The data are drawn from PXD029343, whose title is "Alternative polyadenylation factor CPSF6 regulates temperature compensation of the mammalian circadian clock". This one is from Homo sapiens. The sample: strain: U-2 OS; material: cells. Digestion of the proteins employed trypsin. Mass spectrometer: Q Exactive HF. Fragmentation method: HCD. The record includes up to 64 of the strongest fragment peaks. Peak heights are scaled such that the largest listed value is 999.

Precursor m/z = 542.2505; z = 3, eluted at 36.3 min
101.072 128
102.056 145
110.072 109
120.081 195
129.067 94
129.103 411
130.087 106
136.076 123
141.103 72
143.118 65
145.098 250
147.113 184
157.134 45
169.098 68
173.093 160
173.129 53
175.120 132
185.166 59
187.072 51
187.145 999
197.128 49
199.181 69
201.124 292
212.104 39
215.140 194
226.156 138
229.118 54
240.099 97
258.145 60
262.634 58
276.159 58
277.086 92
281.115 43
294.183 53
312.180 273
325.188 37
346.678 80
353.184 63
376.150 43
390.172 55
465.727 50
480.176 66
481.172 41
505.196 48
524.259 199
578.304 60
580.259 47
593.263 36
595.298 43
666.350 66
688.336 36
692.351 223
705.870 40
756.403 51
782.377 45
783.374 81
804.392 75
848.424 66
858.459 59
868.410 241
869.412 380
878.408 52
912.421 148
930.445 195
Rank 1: DIM[Oxidation]EIEGEPAPDHR
ID confidence: 99%
Precursor error: +6.0 ppm; Share of listed intensity explained: 24%; Bonds covered: 9 of 13; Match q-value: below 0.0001; From protein: Microtubule-actin cross-linking factor 1, isoforms 1/2/3/4/5 (MACF1, Q9UPN3); Location: 4067-4080; Measured neutral mass: 1623.730 Da; Residues the ladder does not order: D1-I2, I5-E6, G7-E8, P11-D12
What each peak is:
  175.120 y1
  312.180 y2
  524.259 y4
  262.634 y4(2+)
  595.298 y5
  692.351 y6
  346.678 y6(2+)
  878.408 y8
  229.118 b2
  376.150 b3
  505.196 b4
  201.124 a2
  390.172 int IM[Oxidation]E
  102.056 imm E
  110.072 imm H